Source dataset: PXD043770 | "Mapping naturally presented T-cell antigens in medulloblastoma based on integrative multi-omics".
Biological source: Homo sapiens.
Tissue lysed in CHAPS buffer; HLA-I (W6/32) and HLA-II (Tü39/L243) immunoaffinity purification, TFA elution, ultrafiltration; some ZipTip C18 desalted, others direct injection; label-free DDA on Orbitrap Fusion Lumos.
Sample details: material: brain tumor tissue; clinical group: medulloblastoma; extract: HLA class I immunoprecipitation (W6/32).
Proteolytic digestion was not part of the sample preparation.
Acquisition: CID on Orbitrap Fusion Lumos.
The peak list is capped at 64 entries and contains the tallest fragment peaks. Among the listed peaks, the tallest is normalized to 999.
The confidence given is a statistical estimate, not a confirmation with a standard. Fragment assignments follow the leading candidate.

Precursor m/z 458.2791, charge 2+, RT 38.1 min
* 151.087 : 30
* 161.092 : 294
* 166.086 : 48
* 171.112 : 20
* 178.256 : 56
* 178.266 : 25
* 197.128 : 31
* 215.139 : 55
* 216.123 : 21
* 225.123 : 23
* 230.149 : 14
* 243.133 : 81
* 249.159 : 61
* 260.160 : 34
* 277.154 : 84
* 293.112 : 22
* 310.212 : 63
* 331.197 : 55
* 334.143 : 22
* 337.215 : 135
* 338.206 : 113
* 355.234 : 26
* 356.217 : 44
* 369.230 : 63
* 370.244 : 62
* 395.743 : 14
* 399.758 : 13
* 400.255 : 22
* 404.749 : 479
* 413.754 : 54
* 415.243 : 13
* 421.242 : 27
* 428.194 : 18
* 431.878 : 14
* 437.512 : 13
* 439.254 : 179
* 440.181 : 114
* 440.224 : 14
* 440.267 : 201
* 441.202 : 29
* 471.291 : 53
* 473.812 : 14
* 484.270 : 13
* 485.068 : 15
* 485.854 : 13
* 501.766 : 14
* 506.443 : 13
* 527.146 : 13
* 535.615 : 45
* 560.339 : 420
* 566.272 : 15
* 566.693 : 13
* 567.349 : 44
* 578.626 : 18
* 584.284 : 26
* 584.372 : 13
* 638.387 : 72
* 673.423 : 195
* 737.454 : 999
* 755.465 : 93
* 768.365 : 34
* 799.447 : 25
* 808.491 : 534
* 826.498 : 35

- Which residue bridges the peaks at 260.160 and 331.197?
  The spacing comes out at 71.037. That corresponds to alanine (A), residue mass 71.037.

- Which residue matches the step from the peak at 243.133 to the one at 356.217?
  The interval measures 113.084 and matches leucine or isoleucine (L/I), residue mass 113.084.

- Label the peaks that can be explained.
  161.092 = y2, 171.112 = internal-AV, 215.139 = a2, 225.123 = b2-18, 230.149 = y5^2, 243.133 = b2, 260.160 = y3, 331.197 = y4, 337.215 = y7^2, 338.206 = b3-18, 356.217 = b3, 369.230 = b7-18^2, 370.244 = internal-KAVA, 400.255 = internal-TKAV, 404.749 = b8-18^2, 413.754 = b8^2, 439.254 = b4-18, 560.339 = y6, 567.349 = b5-18, 638.387 = b6-18, 673.423 = y7, 737.454 = b7-18, 755.465 = b7, 808.491 = b8-18, 826.498 = b8

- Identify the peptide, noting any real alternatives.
  ELITKAVAA
Estimated confidence: almost certain